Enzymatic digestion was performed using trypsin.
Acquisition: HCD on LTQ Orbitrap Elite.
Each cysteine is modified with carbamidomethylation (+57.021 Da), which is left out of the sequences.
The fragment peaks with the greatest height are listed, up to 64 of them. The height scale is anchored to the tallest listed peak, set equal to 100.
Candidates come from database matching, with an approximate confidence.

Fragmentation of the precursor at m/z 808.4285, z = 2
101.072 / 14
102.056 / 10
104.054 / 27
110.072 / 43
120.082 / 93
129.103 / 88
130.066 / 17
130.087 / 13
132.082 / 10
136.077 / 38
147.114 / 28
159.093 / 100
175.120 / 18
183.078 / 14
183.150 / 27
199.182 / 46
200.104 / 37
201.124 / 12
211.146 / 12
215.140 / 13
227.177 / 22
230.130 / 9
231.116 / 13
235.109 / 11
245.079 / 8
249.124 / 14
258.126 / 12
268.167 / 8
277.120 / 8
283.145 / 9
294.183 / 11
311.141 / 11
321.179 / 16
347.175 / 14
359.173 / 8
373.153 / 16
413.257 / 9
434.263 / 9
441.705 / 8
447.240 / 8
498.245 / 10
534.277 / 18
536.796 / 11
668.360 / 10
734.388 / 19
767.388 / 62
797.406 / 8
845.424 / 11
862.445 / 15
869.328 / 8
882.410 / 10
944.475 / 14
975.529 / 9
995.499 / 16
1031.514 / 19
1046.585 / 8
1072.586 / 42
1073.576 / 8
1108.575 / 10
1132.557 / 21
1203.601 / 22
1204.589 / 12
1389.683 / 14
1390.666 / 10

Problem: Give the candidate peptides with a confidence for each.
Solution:
1. LIWATSFESFLSSK (prob. 0.99)

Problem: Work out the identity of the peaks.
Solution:
ion	m/z
E immonium	102.056
F immonium	120.082
y1-H2O	129.103
y1-NH3	130.087
y1	147.114
W immonium	159.093
a2	199.182
b2	227.177
y3	321.179
int(WAT)	359.173
b3	413.257
y4	434.263
y6	668.360
y7	797.406
y8	944.475
y9	1031.514
y10	1132.557
y11	1203.601
y12	1389.683